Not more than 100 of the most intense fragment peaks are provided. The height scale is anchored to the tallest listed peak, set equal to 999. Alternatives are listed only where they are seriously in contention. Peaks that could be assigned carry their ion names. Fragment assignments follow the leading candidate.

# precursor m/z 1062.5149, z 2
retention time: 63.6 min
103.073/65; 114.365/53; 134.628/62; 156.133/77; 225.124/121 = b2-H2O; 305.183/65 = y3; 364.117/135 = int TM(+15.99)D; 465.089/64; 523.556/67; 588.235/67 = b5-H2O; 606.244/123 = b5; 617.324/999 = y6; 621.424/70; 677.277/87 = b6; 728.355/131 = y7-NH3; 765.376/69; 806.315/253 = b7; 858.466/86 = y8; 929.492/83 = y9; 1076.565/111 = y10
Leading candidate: (+42.01)-VTTM(+15.99)DAELEFAIQPNTTGK, weak

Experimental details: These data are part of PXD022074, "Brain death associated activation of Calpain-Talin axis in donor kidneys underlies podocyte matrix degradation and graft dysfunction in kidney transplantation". The specimen is from Homo sapiens. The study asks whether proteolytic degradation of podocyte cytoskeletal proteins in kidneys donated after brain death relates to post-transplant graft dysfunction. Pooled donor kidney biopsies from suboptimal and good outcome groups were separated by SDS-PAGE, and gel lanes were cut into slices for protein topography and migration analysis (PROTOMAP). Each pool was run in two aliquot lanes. The sample: run type: fraction series; material: kidney cortex biopsy, pooled; fraction: gel slice 10. Enzymatic digestion was performed using trypsin. Mass spectrometer used: Q Exactive HF.